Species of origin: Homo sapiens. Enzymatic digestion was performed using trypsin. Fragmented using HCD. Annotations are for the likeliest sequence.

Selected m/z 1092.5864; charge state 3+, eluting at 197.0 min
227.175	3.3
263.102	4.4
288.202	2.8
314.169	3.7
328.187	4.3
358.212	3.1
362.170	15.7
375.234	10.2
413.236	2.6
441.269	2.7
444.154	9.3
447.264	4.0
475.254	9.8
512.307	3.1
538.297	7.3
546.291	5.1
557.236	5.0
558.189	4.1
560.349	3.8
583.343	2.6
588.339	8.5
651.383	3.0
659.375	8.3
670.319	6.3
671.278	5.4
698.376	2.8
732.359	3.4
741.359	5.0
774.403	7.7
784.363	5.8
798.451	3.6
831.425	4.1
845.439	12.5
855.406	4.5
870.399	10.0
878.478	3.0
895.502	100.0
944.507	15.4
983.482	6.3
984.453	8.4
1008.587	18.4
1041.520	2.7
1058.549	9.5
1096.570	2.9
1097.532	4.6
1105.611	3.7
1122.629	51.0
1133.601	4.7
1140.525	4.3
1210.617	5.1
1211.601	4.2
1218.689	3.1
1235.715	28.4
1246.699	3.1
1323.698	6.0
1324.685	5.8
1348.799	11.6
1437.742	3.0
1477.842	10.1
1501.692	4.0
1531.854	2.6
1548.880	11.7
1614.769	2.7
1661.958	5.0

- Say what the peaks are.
  288.202	y2 +LR
375.234	y3 +S
538.297	y4 +Y
651.383	y5 +L
798.451	y6 +F
895.502	y7 +P
1008.587	y8 +I
1122.629	y9 +N
1235.715	y10 +L
1348.799	y11 +L
1477.842	y12 +E
1548.880	y13 +A
1661.958	y14 +L
263.102	b2 +FD
362.170	b3 +V
475.254	b4 +L
588.339	b5 +L
659.375	b6 +A
774.403	b7 +D
845.439	b8 +A
944.507	b9 +V
1058.549	b10 +N
1501.692	b14
1614.769	b15 +L
358.212	y3-NH3
878.478	y7-NH3
1105.611	y9-NH3
1218.689	y10-NH3
1531.854	y13-NH3
1041.520	b10-NH3
227.175	int LL
314.169	int LAE
328.187	int DVL
413.236	int LLAD
441.269	int DVLL
444.154	int PC[Carbamidomethyl]GE
557.236	int PC[Carbamidomethyl]GEL
670.319	int PC[Carbamidomethyl]GELL

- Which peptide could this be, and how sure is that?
  FDVLLADAVNPC[Carbamidomethyl]GELLAELLNIPFLYSLR
Confidence: secure, 99%